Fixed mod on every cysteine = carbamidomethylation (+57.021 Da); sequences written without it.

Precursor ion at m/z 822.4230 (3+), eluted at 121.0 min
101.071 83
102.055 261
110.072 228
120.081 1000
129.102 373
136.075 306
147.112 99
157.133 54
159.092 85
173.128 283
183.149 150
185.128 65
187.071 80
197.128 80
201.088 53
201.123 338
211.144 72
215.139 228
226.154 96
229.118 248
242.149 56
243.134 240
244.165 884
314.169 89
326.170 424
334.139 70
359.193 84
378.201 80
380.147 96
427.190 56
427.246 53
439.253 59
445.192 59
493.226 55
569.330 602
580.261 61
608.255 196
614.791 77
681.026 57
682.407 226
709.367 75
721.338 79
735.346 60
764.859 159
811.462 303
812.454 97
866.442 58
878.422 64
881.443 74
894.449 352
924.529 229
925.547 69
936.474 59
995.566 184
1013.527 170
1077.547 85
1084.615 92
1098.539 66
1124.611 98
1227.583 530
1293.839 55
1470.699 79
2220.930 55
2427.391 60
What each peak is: y1 (147.11), y2 (244.17), y3 (359.19), y5 (569.33), y6 (682.41), y7 (811.46), y8 (924.53), y9 (995.57), y10 (1124.61), b5 (709.37), b7 (894.45), b9 (1098.54), b10 (1227.58), b12(2+) (735.35), y1-H2O (129.10), y2-H2O (226.15), internal-AI-CO (157.13), internal-LP-CO (183.15), internal-AI (185.13), internal-GE (187.07), internal-EA (201.09), internal-ID-CO (201.12), internal-LP (211.14), internal-EI-CO (215.14), internal-ID (229.12), internal-EI (243.13), internal-IEA (314.17), internal-PID (326.17), internal-FGE (334.14), internal-LPID (439.25), imm Q (101.07), imm E (102.06), imm F (120.08), imm Y (136.08)
Peptide: IREYFGQFGEIEAIELPIDPK with an M+1 precursor (moderate, 80%)
Measured neutral mass: 2464.247 Da (M+1 peak)

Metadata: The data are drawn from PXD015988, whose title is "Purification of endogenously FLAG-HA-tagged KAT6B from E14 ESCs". Derived from Mus musculus. The sample: strain: E14 embryonic stem cells; material: nuclear extract; genotype: endogenous N-terminal FLAG-HA-tagged Kat6b; treatment: FLAG affinity purification, bait KAT6B; extract: anti-FLAG pull-down eluate, in-gel trypsin digest. The proteins were cleaved with trypsin. The peptide ions were fragmented by HCD; the mass spectrometer was Orbitrap Fusion Lumos.